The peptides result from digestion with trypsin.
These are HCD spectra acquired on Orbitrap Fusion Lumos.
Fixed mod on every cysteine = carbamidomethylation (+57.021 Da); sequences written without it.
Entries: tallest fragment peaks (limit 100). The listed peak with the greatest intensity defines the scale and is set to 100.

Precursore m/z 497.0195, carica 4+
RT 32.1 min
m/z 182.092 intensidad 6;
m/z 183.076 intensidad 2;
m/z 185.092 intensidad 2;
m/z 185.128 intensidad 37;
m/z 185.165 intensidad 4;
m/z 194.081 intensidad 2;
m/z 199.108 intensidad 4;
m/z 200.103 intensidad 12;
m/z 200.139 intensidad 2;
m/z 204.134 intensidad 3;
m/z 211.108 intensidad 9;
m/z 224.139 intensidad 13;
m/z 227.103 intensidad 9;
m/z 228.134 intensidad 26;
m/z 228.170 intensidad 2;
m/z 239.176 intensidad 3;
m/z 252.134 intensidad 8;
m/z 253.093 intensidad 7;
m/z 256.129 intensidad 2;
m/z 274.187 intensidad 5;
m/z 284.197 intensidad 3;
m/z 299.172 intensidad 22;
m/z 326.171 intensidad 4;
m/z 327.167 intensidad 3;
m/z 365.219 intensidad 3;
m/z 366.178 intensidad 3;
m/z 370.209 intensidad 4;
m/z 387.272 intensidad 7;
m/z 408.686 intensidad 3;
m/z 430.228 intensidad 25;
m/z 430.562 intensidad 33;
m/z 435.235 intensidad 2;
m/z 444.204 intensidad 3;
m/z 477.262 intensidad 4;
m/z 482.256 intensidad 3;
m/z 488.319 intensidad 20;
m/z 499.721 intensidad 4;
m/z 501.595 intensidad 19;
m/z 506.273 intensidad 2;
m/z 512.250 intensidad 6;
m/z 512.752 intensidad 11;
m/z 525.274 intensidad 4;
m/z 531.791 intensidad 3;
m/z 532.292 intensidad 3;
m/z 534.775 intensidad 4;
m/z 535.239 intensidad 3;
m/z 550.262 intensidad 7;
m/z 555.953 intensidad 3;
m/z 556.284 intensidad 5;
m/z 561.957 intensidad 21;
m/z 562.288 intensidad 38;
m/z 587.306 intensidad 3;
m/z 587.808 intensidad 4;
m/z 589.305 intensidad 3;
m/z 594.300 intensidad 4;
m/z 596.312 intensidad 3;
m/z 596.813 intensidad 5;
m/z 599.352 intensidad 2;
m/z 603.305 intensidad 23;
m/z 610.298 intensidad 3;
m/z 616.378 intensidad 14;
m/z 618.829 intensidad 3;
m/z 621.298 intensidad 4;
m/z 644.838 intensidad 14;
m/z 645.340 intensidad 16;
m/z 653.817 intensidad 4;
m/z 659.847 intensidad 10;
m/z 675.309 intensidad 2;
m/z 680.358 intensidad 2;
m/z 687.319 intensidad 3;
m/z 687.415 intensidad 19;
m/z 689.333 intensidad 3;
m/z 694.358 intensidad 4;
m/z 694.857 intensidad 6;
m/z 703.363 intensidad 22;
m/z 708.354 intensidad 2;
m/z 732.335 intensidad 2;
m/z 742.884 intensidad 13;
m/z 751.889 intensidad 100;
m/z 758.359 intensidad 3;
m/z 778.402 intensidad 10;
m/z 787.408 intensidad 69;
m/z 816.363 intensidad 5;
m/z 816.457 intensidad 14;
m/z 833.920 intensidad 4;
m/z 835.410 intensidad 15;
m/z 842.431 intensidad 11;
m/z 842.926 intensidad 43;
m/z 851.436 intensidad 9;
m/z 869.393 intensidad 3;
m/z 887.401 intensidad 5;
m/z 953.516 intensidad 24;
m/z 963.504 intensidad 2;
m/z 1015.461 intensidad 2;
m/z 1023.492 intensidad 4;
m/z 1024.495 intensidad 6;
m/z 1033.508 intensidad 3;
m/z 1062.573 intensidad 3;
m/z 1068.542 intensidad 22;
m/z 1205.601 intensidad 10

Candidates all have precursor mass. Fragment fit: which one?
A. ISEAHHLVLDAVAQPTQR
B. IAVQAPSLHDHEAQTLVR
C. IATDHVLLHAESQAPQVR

Option B. Matched b and y ion counts: 2 for A, 21 for B and 3 for C.

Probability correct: 0.99
Peak labels: 185.092: int PS; 185.128: b(2); 200.103: int QA; 200.139: int VQ-CO; 228.134: int VQ; 253.093: int HD; 256.129: int APS; 274.187: y(2); 284.197: b(3); 299.172: int AVQ; 366.178: int LHD; 370.209: int AVQA; 387.272: y(3); 435.235: int PSLH; 477.262: y(8)^2; 488.319: y(4); 501.595: y(13)^3; 525.274: y(14)^3; 534.775: y(9)^2; 550.262: int PSLHD; 594.300: y(10)-H2O^2; 599.352: y(5)-NH3; 603.305: y(10)^2; 616.378: y(5); 659.847: y(11)^2; 687.319: int PSLHDH; 687.415: y(6); 694.358: y(12)-H2O^2; 694.857: y(12)-H2O^2 13C; 703.363: y(12)^2; 742.884: y(13)-H2O^2; 751.889: y(13)^2; 778.402: y(14)-H2O^2; 787.408: y(14)^2; 816.457: y(7); 842.431: y(15)-H2O^2; 842.926: y(15)-NH3^2; 851.436: y(15)^2; 953.516: y(8); 1068.542: y(9); 1205.601: y(10)